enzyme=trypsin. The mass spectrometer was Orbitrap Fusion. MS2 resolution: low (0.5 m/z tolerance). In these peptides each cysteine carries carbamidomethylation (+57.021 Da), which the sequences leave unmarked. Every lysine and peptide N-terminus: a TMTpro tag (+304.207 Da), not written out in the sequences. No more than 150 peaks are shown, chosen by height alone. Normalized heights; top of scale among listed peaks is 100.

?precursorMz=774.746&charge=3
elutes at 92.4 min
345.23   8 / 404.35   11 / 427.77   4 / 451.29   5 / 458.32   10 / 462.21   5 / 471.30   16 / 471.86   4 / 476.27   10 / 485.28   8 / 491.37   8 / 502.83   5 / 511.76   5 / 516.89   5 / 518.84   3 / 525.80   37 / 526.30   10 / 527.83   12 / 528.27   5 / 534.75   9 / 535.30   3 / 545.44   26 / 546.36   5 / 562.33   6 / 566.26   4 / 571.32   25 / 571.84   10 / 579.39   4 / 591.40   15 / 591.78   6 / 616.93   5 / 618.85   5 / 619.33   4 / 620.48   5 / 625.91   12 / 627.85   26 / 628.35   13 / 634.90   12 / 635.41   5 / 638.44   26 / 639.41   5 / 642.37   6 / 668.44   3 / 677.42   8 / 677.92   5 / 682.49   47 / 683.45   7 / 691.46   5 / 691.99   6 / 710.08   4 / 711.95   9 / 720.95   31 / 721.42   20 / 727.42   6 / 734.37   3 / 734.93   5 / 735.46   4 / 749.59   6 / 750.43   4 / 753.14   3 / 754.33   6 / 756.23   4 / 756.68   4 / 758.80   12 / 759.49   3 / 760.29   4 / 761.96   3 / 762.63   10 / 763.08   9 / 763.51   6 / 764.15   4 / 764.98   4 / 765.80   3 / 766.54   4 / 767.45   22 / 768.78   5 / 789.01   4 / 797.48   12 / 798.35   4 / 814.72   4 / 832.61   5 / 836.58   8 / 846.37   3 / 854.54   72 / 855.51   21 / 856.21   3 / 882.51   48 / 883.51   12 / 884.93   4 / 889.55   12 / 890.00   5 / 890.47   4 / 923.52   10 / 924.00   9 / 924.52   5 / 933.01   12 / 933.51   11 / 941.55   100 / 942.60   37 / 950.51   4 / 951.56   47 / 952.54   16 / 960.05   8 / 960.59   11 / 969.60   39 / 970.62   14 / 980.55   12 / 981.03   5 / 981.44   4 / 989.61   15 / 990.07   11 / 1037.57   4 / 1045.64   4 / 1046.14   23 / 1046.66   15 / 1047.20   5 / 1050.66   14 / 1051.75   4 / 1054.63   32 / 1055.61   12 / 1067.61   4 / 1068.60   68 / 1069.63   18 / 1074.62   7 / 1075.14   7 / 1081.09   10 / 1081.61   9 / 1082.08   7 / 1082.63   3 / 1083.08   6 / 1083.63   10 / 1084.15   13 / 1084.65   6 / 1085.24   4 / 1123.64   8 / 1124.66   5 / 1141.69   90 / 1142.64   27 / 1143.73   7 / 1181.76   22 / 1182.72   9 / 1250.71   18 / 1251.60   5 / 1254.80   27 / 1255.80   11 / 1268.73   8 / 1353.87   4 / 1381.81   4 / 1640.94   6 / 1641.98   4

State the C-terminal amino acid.
R (arginine).

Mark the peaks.
941.55 y9, 1141.69 y11, 854.54 y8, 1068.60 b7, 882.51 b5, 682.49 y6, 969.60 b6, 942.60 y9 isotope, 1054.63 y10, 720.95 y14++, 1142.64 y11 isotope, 1254.80 y12, 545.44 y5, 627.85 y12++, 638.44 b3, 571.32 y11++, 1046.14 b17++, 767.45 b4, 1181.76 b8, 855.51 y8 isotope, 1069.63 b7 isotope, 1250.71 b9-H2O, 471.30 y9++, 989.61 b16++, 1050.66 b7-H2O, 970.62 b6 isotope, 634.90 b9++, 889.55 b14++, 1055.61 y10 isotope, 797.48 y7, 527.83 y10++, 625.91 b9-H2O++, 883.51 b5 isotope, 980.55 b16-H2O++, 933.01 b15++, 404.35 b1, 1255.80 y12 isotope, 458.32 y4, 1182.72 b8 isotope, 711.95 y14-H2O++, 924.00 b15-H2O++, 491.37 b2, 960.05 y18++, 1268.73 b9, 345.23 y3, 677.42 y13++, 683.45 y6 isotope, 1074.62 b18++, 1640.94 b13, 620.48 b3-H2O, 691.46 b10++, 546.36 y5 isotope, 1251.60 b9-H2O isotope, 734.93 b11++, 639.41 b3 isotope, 1381.81 b10, 1051.75 b7-H2O isotope, 798.35 y7 isotope, 1353.87 y13, 1641.98 b13 isotope

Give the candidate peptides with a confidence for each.
- VSFEDSVISLSGDHSIIGR, 99%

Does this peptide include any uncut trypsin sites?
No missed sites.

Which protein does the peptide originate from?
Superoxide dismutase [Cu-Zn] (SOD1, Q8HXQ0), residues 98 to 116; the same sequence is also encoded elsewhere (other genes: 1).

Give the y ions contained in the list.
y3, y4, y5, y6, y7, y8, y9, y10, y11, y12, y13, y14 and y18.

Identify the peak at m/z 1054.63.
The ion at m/z 1054.63 is y10, corresponding to the last 10 residues (LSGDHSIIGR), charge 1+.